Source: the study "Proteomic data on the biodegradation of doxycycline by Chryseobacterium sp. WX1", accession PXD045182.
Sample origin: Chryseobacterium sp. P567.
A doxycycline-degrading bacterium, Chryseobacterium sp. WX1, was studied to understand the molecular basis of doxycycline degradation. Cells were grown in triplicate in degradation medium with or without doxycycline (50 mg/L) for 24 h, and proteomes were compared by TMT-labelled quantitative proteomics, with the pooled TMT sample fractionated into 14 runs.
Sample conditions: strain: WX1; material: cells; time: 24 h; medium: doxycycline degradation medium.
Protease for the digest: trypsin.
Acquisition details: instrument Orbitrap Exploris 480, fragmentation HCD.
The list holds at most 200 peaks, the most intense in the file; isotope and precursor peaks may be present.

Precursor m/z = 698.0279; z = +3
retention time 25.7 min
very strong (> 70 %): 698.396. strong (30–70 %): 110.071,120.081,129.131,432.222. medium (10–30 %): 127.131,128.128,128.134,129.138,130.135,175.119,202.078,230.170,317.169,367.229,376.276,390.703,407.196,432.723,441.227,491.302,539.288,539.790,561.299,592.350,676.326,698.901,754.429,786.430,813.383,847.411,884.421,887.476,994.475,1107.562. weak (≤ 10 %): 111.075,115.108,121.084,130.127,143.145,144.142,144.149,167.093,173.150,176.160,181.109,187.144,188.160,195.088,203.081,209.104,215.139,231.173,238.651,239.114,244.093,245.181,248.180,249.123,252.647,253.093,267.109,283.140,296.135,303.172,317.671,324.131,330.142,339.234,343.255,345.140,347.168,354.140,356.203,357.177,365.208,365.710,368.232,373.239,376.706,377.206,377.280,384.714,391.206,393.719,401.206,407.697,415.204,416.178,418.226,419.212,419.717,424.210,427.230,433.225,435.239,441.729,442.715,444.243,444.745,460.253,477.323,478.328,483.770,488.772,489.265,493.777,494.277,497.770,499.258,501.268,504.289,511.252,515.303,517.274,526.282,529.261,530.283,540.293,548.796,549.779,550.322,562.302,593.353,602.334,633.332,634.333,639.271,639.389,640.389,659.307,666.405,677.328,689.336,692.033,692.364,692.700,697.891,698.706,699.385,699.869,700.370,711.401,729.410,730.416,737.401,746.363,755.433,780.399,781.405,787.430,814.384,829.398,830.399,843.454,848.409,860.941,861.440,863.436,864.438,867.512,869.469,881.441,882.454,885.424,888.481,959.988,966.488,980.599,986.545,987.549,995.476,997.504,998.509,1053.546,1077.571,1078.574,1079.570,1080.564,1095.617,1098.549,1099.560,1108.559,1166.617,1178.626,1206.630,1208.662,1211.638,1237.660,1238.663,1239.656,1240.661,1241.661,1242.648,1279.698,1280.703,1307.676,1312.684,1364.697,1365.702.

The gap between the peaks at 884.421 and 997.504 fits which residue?
Gap: 113.083 | Match: leucine or isoleucine (L/I) | Residue mass: 113.084

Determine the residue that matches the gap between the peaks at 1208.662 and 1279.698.
A residue mass of 71.037, that of alanine (A), matches the observed gap of 71.036.

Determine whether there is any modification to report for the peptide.
Yes; a TMT 6/10/11-plex tag on the N-terminus.

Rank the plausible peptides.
{"[+229.1629]-HHEFTLTLAHDTLGDR": 0.99}

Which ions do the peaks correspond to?
immonium H = 110.071, immonium H iso1 = 111.075, immonium F = 120.081, immonium F iso1 = 121.084, reporter ion = 127.131, reporter ion = 128.128, reporter ion = 128.134, reporter ion = 129.131, reporter ion = 129.138, reporter ion = 130.135, y1 = 175.119, int AH-CO = 181.109, int TL-CO = 187.144, int AH = 209.104, int TL = 215.139, cleaved tag = 230.170, cleaved tag iso1 = 231.173, int HE-CO = 239.114, int FT = 249.123, b2++ = 252.647, int HD = 253.093, int HE = 267.109, b3++ = 317.169, b3++ iso1 = 317.671, int AHD = 324.131, y3-NH3 = 330.142, a1 = 339.234, y3 = 347.168, int HDT = 354.140, b1 = 367.229, b1 iso1 = 368.232, b4++ = 390.703, b4++ iso1 = 391.206, y7++ = 407.196, y7++ iso1 = 407.697, b5-H2O++ = 432.222, b5-H2O++ iso1 = 432.723, b5-H2O++ iso2 = 433.225, b5++ = 441.227, b5++ iso1 = 441.729, y8++ = 442.715, y4 = 460.253, b6++ = 497.770, y9++ = 499.258, b2 = 504.289, b7-H2O++ = 539.288, b7-H2O++ iso1 = 539.790, b7-H2O++ iso2 = 540.293, y10++ = 549.779, y5 = 561.299, y5 iso1 = 562.302, b3 = 633.332, b3 iso1 = 634.333, y6 = 676.326, y6 iso1 = 677.328, precursor-H2O+++ = 692.033, precursor-H2O+++ iso1 = 692.364, precursor-H2O+++ iso2 = 692.700, b4 = 780.399, b4 iso1 = 781.405, y7 = 813.383, y7 iso1 = 814.384, y15++ = 863.436, b5 = 881.441, y8 = 884.421, y8 iso1 = 885.424, y9 = 997.504, y9 iso1 = 998.509, b7-H2O = 1077.571, b7-H2O iso1 = 1078.574, b7-H2O iso2 = 1079.570, b7-H2O iso3 = 1080.564, y10 = 1098.549, y10 iso1 = 1099.560, b8 = 1208.662, y11 = 1211.638, b9 = 1279.698, b9 iso1 = 1280.703, y12 = 1312.684

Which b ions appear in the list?
b1, b2, b3, b4, b5, b6, b8 and b9.